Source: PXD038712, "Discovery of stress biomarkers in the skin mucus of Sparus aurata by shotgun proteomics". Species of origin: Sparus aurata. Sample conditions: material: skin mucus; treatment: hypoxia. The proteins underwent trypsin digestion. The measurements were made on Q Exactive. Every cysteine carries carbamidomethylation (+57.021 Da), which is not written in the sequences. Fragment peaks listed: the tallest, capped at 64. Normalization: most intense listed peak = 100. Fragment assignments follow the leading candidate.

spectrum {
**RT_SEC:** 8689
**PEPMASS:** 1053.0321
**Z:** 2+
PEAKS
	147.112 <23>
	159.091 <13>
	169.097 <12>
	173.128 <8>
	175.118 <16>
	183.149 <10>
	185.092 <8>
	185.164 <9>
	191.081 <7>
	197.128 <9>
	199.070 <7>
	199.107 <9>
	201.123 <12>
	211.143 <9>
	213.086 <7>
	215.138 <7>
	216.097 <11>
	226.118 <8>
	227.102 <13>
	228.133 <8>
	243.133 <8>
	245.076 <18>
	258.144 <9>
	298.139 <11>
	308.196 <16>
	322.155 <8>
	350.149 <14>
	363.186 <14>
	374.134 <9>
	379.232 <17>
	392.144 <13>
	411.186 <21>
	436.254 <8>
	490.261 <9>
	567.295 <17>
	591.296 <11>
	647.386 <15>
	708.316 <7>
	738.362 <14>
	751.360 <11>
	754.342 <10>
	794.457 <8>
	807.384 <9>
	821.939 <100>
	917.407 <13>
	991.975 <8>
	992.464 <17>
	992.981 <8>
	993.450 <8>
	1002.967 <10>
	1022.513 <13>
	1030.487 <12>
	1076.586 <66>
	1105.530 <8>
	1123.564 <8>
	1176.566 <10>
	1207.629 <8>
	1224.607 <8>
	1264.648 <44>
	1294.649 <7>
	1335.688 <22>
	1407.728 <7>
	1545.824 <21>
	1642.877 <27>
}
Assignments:
* 175.118 = y1 +R
* 647.386 = y5
* 794.457 = y6 +F
* 1076.586 = y9 +PGQ
* 1207.629 = y10 +M
* 1264.648 = y11 +G
* 1335.688 = y12 +A
* 1545.824 = y14 +PL
* 1642.877 = y15 +P
* 821.939 = y15^2
* 245.076 = b2 +ED
* 392.144 = b3 +F
* 374.134 = b3-18
* 169.097 = AP internal
* 183.149 = PL-28 internal
* 197.128 = PV internal
* 211.143 = PL internal
* 308.196 = PPL internal
* 379.232 = APPL internal
* 436.254 = PPLAG internal
* 567.295 = PPLAGM internal
Peptide candidates: {"EDFAPPLAGMPGQFPVYLR": "99%"}
Chemical formula: C99H145N23O26S; Precursor mass error: +2.1 ppm; Matched intensity: 51%; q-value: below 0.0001; From protein: Niban apoptosis regulator 1a (niban1a, A0A671URX7); Location: 147-165; Species: Sparus aurata; Precursor neutral mass: 2104.050 Da; Order not shown by the fragments: E1-D2, P6-L7, P11-Q13, P15-L18